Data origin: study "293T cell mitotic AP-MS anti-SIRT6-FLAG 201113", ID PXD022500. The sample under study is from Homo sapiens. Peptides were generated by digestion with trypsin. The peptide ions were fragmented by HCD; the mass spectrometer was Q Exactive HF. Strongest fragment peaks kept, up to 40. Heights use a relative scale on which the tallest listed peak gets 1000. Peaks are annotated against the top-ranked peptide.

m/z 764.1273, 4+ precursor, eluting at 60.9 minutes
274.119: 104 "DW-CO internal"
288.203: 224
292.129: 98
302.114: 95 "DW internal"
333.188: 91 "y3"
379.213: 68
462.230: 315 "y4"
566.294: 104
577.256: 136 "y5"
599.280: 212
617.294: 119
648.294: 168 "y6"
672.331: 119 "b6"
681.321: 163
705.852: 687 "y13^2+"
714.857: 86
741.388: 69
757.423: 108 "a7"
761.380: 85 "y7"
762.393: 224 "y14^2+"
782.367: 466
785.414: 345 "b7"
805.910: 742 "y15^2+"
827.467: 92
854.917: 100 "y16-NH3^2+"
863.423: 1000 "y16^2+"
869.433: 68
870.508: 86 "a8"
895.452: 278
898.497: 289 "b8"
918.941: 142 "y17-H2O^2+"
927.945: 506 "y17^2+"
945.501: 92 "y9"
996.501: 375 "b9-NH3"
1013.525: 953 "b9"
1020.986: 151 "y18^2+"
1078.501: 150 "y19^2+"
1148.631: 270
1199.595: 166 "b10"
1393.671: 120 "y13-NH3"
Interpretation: GELRDTILDWEDSLPD[Dehydrated]RDLALADEASR, probability 0.45; alternatively GELRDTILDWEDSLPDRD[Dehydrated]LALADEASR, probability 0.45
The site of the modification is ambiguous.
Protein match: NAD-dependent protein deacylase sirtuin-6 (SIRT6, Q8N6T7); Position in protein: 179-205